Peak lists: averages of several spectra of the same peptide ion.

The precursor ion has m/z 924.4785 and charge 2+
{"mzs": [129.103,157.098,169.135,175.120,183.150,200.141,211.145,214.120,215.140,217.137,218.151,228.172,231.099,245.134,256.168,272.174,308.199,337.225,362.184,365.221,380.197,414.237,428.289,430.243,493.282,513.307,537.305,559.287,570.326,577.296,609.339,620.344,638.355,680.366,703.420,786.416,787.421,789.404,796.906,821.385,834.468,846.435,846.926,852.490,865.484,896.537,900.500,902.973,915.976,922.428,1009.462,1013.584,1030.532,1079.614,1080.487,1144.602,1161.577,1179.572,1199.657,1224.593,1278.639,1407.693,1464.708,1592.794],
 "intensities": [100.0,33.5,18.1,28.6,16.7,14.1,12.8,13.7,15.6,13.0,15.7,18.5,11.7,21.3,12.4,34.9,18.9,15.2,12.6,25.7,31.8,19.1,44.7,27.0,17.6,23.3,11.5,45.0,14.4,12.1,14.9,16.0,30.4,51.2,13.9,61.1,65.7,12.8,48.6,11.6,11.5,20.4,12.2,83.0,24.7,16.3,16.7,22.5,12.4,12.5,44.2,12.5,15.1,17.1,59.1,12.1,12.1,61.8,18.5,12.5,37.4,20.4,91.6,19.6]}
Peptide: (+43.01)-LVKGEVVASTFDEPASR
Certainty: near certain
Mods: carbamylation on the N-terminus
Formula: C80H130N22O28
Monoisotopic mass: 1846.9425 Da
From protein: Transcription termination factor Rho (rho, P0AG30)
Protein positions: 222-238
What each peak is: 175.12 y1+, 430.24 y4+, 559.29 y5+, 821.39 y7+, 922.43 y8+, 1009.46 y9+, 1080.49 y10+, 1179.57 y11+, 1278.64 y12+, 1407.69 y13+, 1464.71 y14+, 1592.79 y15+, 796.91 y15++, 846.44 y16++, 157.10 b1+, 256.17 b2+, 570.33 b5+, 1161.58 y11-H2O+, 129.10 a1+, 228.17 a2+, 915.98 parent-NH3++, 414.24 internal-VKGE, 846.93 y16++ iso1

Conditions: The sample derives from Escherichia coli. Fragmentation was done with HCD.